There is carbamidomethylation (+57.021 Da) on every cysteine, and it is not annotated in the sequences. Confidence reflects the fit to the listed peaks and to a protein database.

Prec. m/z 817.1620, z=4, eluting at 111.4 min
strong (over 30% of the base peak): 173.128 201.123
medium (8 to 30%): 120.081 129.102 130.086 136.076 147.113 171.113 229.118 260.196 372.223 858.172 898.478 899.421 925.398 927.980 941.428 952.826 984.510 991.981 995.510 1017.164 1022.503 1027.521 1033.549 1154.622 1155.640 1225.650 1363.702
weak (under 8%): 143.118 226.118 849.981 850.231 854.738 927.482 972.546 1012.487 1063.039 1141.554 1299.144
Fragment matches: 120.081 -> immonium F, 129.102 -> y1-H2O, 130.086 -> y1-NH3, 136.076 -> immonium Y, 143.118 -> internal-AV-CO, 147.113 -> y1, 171.113 -> internal-AV, 173.128 -> a2, 201.123 -> b2, 260.196 -> y2, 899.421 -> b8, 927.482 -> y16++, 927.980 -> y16++ 13C, 984.510 -> y8, 1022.503 -> y27+++, 1027.521 -> y18++, 1063.039 -> y19++, 1141.554 -> b10, 1154.622 -> y10, 1225.650 -> y11
Sequence: TVSPDRNELEAAETYLNHAAVNNFTTFIK (prob. 0.90)
Precursor error: +4.2 ppm | Intensity explained: 67% | Species: Trichoplusia ni | Precursor neutral mass: 3264.619 Da

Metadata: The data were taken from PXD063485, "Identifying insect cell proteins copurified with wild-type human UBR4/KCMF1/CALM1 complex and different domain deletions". Source species: Trichoplusia ni. Human UBR4/KCMF1/CALM1 E4 ubiquitin ligase complexes (wild type and deletions of the KCMF1 ZZ-DZB domain, the UBR4 BS2 domain or the UBR4 UBL domain) were purified from insect cells. LC-MS identified insect proteins that copurify with the complexes, looking for proteins lost on domain deletion. Digests with three proteases were used to map the native N-termini of the copurified proteins. Each run is a combined search result covering several complex variants. Complexes overexpressed in High Five cells, purified by HisTrap and size-exclusion chromatography; in-solution urea denaturation, DTT/IAA, digestion with trypsin, LysC or AspN (semi-specific N-terminal search); Orbitrap Exploris 480. The sample: strain: High Five cells; material: purified recombinant human UBR4/KCMF1/CALM1 complex with copurified insect proteins; extract: HisTrap affinity and size-exclusion purification. Proteolysis: trypsin. MS2 spectra: HCD, acquired on Orbitrap Exploris 480.